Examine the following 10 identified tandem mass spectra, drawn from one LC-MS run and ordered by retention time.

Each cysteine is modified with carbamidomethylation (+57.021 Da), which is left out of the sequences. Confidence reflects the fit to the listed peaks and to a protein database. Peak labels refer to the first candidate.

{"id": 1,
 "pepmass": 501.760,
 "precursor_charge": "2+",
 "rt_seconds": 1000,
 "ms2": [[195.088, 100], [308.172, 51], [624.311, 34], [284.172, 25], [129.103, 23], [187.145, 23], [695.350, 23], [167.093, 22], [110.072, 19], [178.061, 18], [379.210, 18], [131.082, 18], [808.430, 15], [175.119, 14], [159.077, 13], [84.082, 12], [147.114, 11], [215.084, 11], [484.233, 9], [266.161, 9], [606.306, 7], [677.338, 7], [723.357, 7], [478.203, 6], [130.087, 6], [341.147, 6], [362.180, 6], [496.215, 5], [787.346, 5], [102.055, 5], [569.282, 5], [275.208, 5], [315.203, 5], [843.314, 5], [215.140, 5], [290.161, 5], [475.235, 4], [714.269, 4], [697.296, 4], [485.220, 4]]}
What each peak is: 147.114 (y1), 284.172 (y2), 624.311 (y6), 695.350 (y7), 808.430 (y8), 195.088 (b2), 308.172 (b3), 379.210 (b4), 129.103 (y1-H2O), 130.087 (y1-NH3), 266.161 (y2-H2O), 606.306 (y6-H2O), 677.338 (y7-H2O), 290.161 (b3-H2O), 167.093 (a2), 341.147 (internal PAGD), 478.203 (internal PAGDH), 84.082 (Imm-K-NH3), 110.072 (Imm-H)
Candidates:
1. GHLAPAGDHK (very high)
Elemental formula: C43H67N15O13
Matched intensity: 70%

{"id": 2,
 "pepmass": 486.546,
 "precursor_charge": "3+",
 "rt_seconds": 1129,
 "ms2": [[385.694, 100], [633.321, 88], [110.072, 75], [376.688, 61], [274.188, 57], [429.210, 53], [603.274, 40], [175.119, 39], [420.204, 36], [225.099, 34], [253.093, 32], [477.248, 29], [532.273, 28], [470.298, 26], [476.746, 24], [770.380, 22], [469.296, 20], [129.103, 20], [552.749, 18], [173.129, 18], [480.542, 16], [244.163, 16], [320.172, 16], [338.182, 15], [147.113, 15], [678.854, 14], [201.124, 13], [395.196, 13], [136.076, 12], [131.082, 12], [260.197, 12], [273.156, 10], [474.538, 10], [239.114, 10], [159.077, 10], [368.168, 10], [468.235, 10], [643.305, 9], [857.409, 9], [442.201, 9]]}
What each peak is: 175.119 (y1), 395.196 (y6²⁺), 552.749 (y9²⁺), 603.274 (y10²⁺), 253.093 (b2), 225.099 (a2), 480.542 (parent-H2O³⁺), 110.072 (Imm-H)
Candidates:
1. DHTAEDEAERER (high)
Elemental formula: C56H88N20O26
Matched intensity: 25%
Likely co-fragmented peptide: LSHTEEVR/2 at m/z 485.75, with 201.124 (b2), 274.188 (y2), 338.182 (b3), 532.273 (y4), 633.321 (y5), 770.380 (y6), 857.409 (y7)

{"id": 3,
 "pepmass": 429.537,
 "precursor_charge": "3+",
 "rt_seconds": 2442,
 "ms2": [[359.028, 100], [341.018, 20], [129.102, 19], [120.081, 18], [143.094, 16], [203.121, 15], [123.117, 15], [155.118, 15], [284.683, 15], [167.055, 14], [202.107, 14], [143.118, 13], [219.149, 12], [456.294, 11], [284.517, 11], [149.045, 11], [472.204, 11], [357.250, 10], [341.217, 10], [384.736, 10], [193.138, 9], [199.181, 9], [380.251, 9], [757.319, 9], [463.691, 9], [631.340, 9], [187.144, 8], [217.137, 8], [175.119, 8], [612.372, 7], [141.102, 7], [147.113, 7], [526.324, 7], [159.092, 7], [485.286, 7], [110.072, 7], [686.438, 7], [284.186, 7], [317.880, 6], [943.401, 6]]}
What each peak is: 175.119 (y1), 757.319 (y6), 943.401 (y7), 472.204 (y7²⁺), 463.691 (y7-NH3²⁺), 203.121 (a2), 110.072 (Imm-H), 159.092 (Imm-W)
Candidates:
1. VMIWDDHQSR (high)
Elemental formula: C55H83N17O17S
Matched intensity: 14%

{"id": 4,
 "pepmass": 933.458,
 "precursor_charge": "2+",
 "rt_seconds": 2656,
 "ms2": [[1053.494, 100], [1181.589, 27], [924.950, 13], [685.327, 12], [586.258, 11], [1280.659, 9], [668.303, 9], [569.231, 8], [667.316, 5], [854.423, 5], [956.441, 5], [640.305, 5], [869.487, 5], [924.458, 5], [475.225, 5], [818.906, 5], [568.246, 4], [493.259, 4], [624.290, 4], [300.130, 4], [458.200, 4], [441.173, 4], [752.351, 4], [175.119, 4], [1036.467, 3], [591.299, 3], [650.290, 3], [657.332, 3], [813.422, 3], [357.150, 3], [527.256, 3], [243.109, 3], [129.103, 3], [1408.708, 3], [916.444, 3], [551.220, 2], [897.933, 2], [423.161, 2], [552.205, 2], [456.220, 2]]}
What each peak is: 175.119 (y1), 624.290 (y6), 752.351 (y7), 956.441 (y9), 1053.494 (y10), 527.256 (y10²⁺), 1181.589 (y11), 591.299 (y11²⁺), 1280.659 (y12), 1408.708 (y13), 818.906 (y16²⁺), 854.423 (y17²⁺), 897.933 (y18²⁺), 458.200 (b6), 586.258 (b7), 685.327 (b8), 813.422 (b9), 1036.467 (y10-NH3), 441.173 (b6-NH3), 568.246 (b7-H2O), 569.231 (b7-NH3), 667.316 (b8-H2O), 668.303 (b8-NH3), 657.332 (a8), 924.458 (parent-H2O²⁺), 924.950 (parent-NH3²⁺), 243.109 (internal NQ), 300.130 (internal GNQ), 357.150 (internal GGNQ)
Candidates:
1. ASAGGNQVKPGFQMGGGFR (very high)
Elemental formula: C80H124N26O24S
Matched intensity: 88%

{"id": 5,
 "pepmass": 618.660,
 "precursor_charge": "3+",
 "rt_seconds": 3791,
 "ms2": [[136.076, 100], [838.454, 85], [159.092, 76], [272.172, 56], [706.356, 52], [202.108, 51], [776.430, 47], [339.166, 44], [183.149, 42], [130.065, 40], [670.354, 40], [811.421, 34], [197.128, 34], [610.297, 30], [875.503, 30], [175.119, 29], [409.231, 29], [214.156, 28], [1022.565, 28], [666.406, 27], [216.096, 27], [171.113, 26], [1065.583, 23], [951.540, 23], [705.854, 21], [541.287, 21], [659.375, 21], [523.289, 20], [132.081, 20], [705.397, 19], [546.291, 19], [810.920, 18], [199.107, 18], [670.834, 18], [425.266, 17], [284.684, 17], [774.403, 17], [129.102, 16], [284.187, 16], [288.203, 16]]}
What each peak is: 175.119 (y1), 288.203 (y2), 425.266 (y3), 666.406 (y5), 838.454 (y7), 951.540 (y8), 1065.583 (y9), 339.166 (b3-NH3), 214.156 (a2)
Candidates:
1. QLNFASQNLGDLQHLR (high)
Elemental formula: C80H128N26O25
Matched intensity: 23%
Likely co-fragmented peptide: TPPAGVFYQGWSATPIANGSLGHDIHHPR/5 at m/z 617.51, with 199.107 (b2), 272.172 (y2), 409.231 (y3), 523.289 (b6), 546.291 (y4), 659.375 (y5), 670.354 (b7), 774.403 (y6)

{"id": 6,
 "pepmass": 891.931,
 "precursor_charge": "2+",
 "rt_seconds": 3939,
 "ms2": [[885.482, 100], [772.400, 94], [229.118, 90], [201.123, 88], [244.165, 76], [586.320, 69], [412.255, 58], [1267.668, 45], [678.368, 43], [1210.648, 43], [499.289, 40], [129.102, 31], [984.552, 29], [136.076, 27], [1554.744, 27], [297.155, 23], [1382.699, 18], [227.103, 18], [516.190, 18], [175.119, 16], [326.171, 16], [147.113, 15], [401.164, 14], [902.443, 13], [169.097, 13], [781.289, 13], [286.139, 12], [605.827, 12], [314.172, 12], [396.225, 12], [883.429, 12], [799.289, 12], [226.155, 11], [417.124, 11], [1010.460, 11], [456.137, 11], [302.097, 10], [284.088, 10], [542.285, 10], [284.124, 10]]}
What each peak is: 147.113 (y1), 244.165 (y2), 412.255 (y4), 499.289 (y5), 586.320 (y6), 772.400 (y7), 885.482 (y8), 984.552 (y9), 1210.648 (y11), 605.827 (y11²⁺), 1267.668 (y12), 1382.699 (y13), 1554.744 (y15), 229.118 (b2), 286.139 (b3), 401.164 (b4), 516.190 (b5), 129.102 (y1-H2O), 226.155 (y2-H2O), 201.123 (a2), 169.097 (internal PA), 227.103 (internal PE), 284.088 (internal EGD-H2O), 284.124 (internal GPE), 302.097 (internal EGD), 326.171 (internal PEV), 417.124 (internal EGDD)
Candidates:
1. VEGDDGPEVLWSSPAPK (very high)
Elemental formula: C79H119N19O28
Matched intensity: 82%

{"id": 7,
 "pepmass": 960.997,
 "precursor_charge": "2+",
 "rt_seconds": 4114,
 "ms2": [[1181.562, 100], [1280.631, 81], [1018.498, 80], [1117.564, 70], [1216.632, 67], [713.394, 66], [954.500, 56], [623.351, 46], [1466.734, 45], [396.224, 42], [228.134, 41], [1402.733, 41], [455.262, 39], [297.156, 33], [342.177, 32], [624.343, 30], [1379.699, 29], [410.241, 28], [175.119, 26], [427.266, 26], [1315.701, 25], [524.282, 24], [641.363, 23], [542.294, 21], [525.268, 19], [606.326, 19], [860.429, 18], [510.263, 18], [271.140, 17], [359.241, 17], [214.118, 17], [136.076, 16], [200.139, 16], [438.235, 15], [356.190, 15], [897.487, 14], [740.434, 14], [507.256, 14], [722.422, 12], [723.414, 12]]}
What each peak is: 175.119 (y1), 359.241 (y3), 713.394 (y6), 860.429 (y7), 1018.498 (y9), 1181.562 (y10), 1280.631 (y11), 1379.699 (y12), 1466.734 (y13), 228.134 (b3), 342.177 (b4), 455.262 (b5), 542.294 (b6), 641.363 (b7), 740.434 (b8), 954.500 (y9-CH4SO), 1117.564 (y10-CH4SO), 1216.632 (y11-CH4SO), 1315.701 (y12-CH4SO), 1402.733 (y13-CH4SO), 438.235 (b5-NH3), 524.282 (b6-H2O), 525.268 (b6-NH3), 623.351 (b7-H2O), 722.422 (b8-H2O), 200.139 (a3), 427.266 (a5), 214.118 (internal VN), 271.140 (internal GVN), 136.076 (Imm-Y)
Candidates:
1. AGVNLSVVYGTM(+15.99)PQEALR (very high)
Elemental formula: C83H137N23O27S
Matched intensity: 83%

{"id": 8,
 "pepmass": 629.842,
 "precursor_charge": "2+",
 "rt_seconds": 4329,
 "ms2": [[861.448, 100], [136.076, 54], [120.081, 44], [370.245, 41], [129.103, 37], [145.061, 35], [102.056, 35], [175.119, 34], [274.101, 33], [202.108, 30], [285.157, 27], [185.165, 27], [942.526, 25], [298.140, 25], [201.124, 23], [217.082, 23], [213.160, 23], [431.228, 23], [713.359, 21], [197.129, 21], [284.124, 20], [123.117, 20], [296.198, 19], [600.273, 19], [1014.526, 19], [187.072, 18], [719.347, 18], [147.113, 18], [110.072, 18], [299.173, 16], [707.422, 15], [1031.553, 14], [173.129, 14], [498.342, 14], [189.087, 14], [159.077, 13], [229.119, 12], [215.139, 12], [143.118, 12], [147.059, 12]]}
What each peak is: 175.119 (y1), 861.448 (y7), 431.228 (y7²⁺), 1031.553 (y9), 285.157 (b4), 1014.526 (y9-NH3), 298.140 (internal PEA), 102.056 (Imm-E), 120.081 (Imm-F)
Candidates:
1. AGVGLPEALEFR (high)
Elemental formula: C57H91N15O17
Matched intensity: 32%

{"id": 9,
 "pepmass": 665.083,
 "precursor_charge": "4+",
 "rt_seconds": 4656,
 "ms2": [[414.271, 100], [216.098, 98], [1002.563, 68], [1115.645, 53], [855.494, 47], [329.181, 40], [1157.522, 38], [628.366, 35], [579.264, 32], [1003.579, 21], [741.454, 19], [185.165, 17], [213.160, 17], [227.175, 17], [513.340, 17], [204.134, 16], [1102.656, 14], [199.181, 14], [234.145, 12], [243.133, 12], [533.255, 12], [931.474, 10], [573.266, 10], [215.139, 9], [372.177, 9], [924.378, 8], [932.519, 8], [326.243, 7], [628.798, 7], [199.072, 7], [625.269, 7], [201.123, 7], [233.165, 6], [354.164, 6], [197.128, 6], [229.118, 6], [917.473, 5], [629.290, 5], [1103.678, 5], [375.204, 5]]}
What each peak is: 234.145 (y2), 533.255 (y5), 354.164 (y9³⁺), 1157.522 (y10), 579.264 (y10²⁺), 628.798 (y11²⁺), 213.160 (b2), 326.243 (b3), 185.165 (a2)
Candidates:
1. VLIAAEYNGVELEVPEFNHPSDSK (high)
Elemental formula: C119H181N29O40
Matched intensity: 18%
Likely co-fragmented peptide: SQLFNIDVPIGK/2 at m/z 665.87, with 204.134 (y2), 216.098 (b2), 329.181 (b3), 414.271 (y4), 513.340 (y5), 628.366 (y6), 741.454 (y7), 855.494 (y8), 917.473 (b8), 1002.563 (y9), 1115.645 (y10)

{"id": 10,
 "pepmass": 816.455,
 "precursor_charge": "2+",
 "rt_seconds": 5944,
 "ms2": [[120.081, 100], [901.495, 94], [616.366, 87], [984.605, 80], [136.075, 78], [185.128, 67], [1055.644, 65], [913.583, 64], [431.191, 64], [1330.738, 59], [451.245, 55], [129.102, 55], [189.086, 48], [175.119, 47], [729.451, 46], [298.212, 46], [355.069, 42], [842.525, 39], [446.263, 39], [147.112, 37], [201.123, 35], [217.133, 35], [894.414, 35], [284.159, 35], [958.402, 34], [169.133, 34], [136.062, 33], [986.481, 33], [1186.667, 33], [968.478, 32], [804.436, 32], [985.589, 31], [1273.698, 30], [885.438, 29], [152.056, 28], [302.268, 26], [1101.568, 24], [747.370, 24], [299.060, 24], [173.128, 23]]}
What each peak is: 147.112 (y1), 446.263 (y4), 616.366 (y6), 729.451 (y7), 842.525 (y8), 913.583 (y9), 984.605 (y10), 1055.644 (y11), 1273.698 (y13), 1330.738 (y14), 189.086 (b2), 1186.667 (b13), 129.102 (y1-H2O), 284.159 (b3-H2O), 885.438 (b10-H2O), 298.212 (internal ALI)
Candidates:
1. TSIGSMAAALIGLGLEK (very high)
Elemental formula: C71H126N18O23S
Matched intensity: 43%

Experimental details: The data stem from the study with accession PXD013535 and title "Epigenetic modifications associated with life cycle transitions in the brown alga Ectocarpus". Taxonomy: Ectocarpus siliculosus. The sample: strain: Ec32; material: histones from isolated nuclei; extract: acid-extracted histones, SDS-PAGE gel band, protease digest. The enzyme used for digestion was trypsin. The instrument in this experiment was Q Exactive HF-X; ions were fragmented by HCD.